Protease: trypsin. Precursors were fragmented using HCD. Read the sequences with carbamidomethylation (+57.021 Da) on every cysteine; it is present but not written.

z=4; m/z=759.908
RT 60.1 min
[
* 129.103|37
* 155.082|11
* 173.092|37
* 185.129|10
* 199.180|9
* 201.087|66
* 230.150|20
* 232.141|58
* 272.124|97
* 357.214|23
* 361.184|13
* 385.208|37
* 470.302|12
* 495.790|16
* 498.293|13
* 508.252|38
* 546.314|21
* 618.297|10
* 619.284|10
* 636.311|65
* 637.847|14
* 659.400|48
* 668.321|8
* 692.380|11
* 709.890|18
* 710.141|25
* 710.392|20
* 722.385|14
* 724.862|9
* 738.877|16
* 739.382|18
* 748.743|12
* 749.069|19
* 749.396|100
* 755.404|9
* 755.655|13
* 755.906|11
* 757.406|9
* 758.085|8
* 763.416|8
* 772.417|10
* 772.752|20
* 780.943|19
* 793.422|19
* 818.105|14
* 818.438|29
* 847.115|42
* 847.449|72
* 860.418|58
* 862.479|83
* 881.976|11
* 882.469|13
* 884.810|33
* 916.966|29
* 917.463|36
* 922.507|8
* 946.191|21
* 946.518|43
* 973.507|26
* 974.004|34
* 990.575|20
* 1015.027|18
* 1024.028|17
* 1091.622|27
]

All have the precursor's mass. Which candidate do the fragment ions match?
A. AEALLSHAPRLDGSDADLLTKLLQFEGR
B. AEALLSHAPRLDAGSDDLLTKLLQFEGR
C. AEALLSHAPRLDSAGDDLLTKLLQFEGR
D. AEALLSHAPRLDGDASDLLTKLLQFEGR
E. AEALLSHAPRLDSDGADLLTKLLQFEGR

The peptide is AEALLSHAPRLDSDGADLLTKLLQFEGR (E). Number of matched b and y ions: 31 for A, 31 for B, 31 for C, 31 for D and 33 for E.

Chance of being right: 0.99
Peak annotations:
232.141 y2+
361.184 y3+
508.252 y4+
636.311 y5+
749.396 y6+
862.479 y7+
990.575 y8+
495.790 y8++
1091.622 y9+
546.314 y9++
659.400 y11++
780.943 y14++
881.976 y16++
748.743 y20+++
772.417 y21+++
818.105 y22+++
847.115 y23+++
884.810 y24+++
922.507 y25+++
946.191 y26+++
709.890 y26++++
201.087 b2+
272.124 b3+
385.208 b4+
498.293 b5+
722.385 b7+
793.422 b8+
637.847 b12++
738.877 b14++
860.418 b17++
916.966 b18++
973.507 b19++
1024.028 b20++
763.416 b22+++
618.297 y5-H2O+
619.284 y5-NH3+
1015.027 b20-H2O++
173.092 a2+
357.214 a4+
470.302 a5+
755.404 prec-H2O++++
755.655 prec-NH3++++
185.129 int AL
230.150 int TK
710.141 y26++++ isotope
710.392 y26++++ 2nd isotope
739.382 b14++ isotope
755.906 prec-NH3++++ isotope
772.752 y21+++ isotope
818.438 y22+++ isotope
847.449 y23+++ isotope
917.463 b18++ isotope
946.518 y26+++ isotope
974.004 b19++ isotope